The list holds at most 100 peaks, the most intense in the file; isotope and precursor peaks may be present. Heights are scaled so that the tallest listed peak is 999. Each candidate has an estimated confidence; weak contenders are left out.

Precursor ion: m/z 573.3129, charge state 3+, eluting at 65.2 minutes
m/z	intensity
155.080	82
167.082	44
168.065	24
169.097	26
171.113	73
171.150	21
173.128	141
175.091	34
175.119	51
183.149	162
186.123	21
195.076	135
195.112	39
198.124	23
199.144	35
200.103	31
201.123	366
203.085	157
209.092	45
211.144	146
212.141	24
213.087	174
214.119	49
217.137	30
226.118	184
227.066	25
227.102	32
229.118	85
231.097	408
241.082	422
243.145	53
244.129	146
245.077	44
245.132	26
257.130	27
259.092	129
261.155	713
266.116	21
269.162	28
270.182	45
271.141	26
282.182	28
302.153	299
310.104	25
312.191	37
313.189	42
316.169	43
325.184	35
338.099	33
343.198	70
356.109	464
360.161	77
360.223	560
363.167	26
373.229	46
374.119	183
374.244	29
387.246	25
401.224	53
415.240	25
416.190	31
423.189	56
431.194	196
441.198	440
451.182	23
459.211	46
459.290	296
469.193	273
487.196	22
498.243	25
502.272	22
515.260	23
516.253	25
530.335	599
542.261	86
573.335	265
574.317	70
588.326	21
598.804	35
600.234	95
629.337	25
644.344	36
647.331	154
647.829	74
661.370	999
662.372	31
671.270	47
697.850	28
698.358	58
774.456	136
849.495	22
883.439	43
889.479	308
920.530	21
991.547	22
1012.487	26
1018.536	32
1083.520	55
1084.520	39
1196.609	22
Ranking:
- LPLTPLAEGQH(+57.02)ETVR | very weak, 35%
Neutral mass: 1716.917 Da
Fragment ions: {"175.119": "y1", "698.358": "y5", "883.439": "y7", "1012.487": "y8", "1083.520": "y9", "542.261": "y9++", "1196.609": "y10", "598.804": "y10++", "647.331": "y11++", "697.850": "y12++", "211.144": "b2", "244.129": "y4-NH3++", "183.149": "a2", "647.829": "y11++ M+1", "1084.520": "y9 M+1"}

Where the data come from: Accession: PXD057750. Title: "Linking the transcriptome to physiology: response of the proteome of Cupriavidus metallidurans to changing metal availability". The material is from Cupriavidus metallidurans CH34. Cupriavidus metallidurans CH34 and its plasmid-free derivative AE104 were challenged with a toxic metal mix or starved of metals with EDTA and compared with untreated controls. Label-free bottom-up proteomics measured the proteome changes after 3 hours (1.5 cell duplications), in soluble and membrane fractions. For digestion, trypsin was used. MS/MS on Orbitrap Exploris 480, fragmentation by HCD.